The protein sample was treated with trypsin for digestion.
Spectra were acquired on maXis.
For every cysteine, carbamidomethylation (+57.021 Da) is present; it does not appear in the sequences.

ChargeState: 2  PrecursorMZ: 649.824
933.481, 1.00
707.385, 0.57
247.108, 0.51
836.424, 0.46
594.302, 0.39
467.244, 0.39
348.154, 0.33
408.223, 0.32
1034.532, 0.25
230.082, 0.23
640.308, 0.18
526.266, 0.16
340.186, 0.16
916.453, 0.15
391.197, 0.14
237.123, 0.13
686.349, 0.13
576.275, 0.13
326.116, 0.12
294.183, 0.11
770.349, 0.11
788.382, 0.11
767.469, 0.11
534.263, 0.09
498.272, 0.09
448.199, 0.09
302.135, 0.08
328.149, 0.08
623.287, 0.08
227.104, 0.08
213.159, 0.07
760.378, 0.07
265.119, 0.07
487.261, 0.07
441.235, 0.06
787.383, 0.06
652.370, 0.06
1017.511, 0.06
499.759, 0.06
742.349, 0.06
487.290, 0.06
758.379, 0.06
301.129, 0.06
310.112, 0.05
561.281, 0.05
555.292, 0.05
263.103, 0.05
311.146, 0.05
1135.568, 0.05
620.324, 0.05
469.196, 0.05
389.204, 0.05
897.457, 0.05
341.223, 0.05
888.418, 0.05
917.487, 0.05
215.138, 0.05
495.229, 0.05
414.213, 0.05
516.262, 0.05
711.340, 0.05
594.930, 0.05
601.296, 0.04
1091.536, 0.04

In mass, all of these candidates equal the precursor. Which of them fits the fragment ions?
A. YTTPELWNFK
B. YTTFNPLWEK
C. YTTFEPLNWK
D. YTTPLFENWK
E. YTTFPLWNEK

Answer: A
Count the b and y ions that match: 10 for A, 5 for B, 5 for C, 7 for D and 6 for E.

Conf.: very high, 99%
Ions assigned:
* 294.183 = y2
* 408.223 = y3
* 594.302 = y4
* 707.385 = y5
* 836.424 = y6
* 933.481 = y7
* 467.244 = y7++
* 1034.532 = y8
* 1135.568 = y9
* 265.119 = b2
* 391.197 = y3-NH3
* 916.453 = y7-NH3
* 1017.511 = y8-NH3
* 247.108 = b2-H2O
* 348.154 = b3-H2O
* 237.123 = a2
* 227.104 = int. PE
* 301.129 = int. WN
* 328.149 = int. TPE
* 340.186 = int. PEL
* 414.213 = int. LWN
* 441.235 = int. TPEL
* 448.199 = int. WNF
* 526.266 = int. PELW
* 561.281 = int. LWNF
* 640.308 = int. PELWN